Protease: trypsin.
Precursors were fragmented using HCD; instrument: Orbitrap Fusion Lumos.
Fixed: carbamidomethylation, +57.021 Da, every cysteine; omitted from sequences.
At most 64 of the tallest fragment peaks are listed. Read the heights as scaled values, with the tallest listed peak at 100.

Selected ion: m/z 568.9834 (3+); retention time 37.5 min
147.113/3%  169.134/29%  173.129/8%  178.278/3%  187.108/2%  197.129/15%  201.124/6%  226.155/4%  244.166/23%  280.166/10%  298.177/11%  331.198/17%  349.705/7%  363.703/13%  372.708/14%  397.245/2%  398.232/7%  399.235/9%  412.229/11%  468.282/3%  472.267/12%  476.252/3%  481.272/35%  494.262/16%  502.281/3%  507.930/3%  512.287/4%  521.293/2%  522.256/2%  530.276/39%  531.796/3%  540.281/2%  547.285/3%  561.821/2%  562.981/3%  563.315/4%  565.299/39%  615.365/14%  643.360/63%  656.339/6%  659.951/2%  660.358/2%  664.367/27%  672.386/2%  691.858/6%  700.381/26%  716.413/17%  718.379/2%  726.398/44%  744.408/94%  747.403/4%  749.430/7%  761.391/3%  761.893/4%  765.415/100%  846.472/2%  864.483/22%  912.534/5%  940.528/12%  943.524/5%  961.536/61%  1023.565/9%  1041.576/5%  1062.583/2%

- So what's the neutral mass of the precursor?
  (m/z − 1.00728) × 3 = 1703.928 Da.

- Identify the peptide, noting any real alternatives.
  REIMLTPVTVAYSPK, probability 99%

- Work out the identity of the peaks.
  y1 (147.113), internal PV-28 (169.134), internal VT-28 (173.129), internal PV (197.129), internal VT (201.124), y2-18 (226.155), y2 (244.166), internal TPV-18 (280.166), internal TPV (298.177), y3 (331.198), b6-18^2 (363.703), b6^2 (372.708), internal PVTV (397.245), b3 (399.235), b7-18^2 (412.229), internal PVTVA (468.282), y9-18^2 (472.267), y4-18 (476.252), y9^2 (481.272), y4 (494.262), a4 (502.281), b9-18^2 (512.287), b9^2 (521.293), b4 (530.276), y10^2 (531.796), y5-18 (547.285), b10-18^2 (561.821), prec-18^3 (562.981), prec-18^3 13C (563.315), y5 (565.299), a5 (615.365), b5 (643.360), y6 (664.367), a6 (716.413), b6-18 (726.398), b6 (744.408), y7-18 (747.403), y7 (765.415), y8-18 (846.472), y8 (864.483), a8 (912.534), b8 (940.528), y9-18 (943.524), y9 (961.536), b9-18 (1023.565), b9 (1041.576), y10 (1062.583)